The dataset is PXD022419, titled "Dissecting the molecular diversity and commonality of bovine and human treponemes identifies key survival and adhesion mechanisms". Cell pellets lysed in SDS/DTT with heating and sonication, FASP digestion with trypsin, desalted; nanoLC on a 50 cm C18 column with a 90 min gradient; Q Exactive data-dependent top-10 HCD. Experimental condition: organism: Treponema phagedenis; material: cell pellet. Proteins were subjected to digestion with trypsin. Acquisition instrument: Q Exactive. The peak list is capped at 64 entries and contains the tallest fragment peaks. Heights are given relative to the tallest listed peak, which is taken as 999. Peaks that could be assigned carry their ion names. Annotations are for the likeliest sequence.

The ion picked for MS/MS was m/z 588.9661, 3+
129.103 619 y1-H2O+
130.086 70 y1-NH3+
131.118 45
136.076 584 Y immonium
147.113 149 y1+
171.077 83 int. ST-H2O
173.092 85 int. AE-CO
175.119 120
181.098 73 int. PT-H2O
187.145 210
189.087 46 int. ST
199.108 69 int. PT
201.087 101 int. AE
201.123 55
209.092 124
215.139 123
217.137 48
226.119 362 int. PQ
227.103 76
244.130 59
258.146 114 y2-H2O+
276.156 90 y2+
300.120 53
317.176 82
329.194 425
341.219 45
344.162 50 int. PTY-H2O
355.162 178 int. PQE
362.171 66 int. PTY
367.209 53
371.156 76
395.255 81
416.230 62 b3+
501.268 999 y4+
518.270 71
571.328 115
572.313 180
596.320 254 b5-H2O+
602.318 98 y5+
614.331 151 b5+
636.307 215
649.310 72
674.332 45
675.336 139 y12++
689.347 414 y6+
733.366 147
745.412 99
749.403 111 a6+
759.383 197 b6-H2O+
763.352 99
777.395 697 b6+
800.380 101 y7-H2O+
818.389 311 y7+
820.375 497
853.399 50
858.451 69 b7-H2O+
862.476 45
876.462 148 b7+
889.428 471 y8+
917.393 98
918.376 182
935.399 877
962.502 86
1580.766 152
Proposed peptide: KTWPTYVAESTPQEK
Match confidence: confident, 99%
Alternative assignments: none found
Molecular formula: C80H121N19O26
Bonds covered: 10 of 14
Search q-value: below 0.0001